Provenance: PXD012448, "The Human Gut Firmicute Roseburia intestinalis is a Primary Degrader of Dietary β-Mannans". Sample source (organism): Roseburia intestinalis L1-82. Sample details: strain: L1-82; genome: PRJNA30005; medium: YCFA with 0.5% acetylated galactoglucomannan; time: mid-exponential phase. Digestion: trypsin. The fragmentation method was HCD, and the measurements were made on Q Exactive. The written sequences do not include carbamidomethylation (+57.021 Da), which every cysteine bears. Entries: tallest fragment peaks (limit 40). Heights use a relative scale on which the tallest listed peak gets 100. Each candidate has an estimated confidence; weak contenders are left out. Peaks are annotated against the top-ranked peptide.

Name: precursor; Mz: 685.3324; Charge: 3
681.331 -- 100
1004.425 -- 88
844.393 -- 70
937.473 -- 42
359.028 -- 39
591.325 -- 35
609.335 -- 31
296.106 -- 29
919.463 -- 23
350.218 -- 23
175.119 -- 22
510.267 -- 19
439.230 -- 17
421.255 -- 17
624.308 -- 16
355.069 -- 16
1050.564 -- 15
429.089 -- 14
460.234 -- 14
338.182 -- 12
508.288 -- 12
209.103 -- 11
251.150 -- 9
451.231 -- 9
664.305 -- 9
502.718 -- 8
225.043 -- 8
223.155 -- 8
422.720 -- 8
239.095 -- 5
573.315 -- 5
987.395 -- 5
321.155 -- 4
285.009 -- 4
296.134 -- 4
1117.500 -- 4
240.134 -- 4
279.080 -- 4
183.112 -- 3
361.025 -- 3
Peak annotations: 175.119: y1 +R, 338.182: y2 +Y, 439.230: y3 +T, 510.267: y4 +A, 624.308: y5 +N, 681.331: y6 +G, 844.393: y7 +Y, 1004.425: y8 +C, 502.718: y8^2, 1117.500: y9 +I, 350.218: b3 +IVH, 421.255: b4 +A, 508.288: b5 +S, 609.335: b6 +T, 937.473: b10, 1050.564: b11 +I, 321.155: y2-NH3, 664.305: y6-NH3, 987.395: y8-NH3, 591.325: b6-H2O, 919.463: b10-H2O, 460.234: b10-H2O^2, 209.103: int HA, 296.134: int HAS
Peptide: IVHASTPSSGICYGNATYR - 99%
Modified residues: only the fixed ones; Formula: C88H136N26O29S; Precursor error: +3.2 ppm; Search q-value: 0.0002; Protein: NlpC/P60 family protein (cwlO, C7G8Q3); Position in protein: 415-433; Neutral mass: 2052.975 Da; Order not shown by the fragments: I1-H3, P7-G10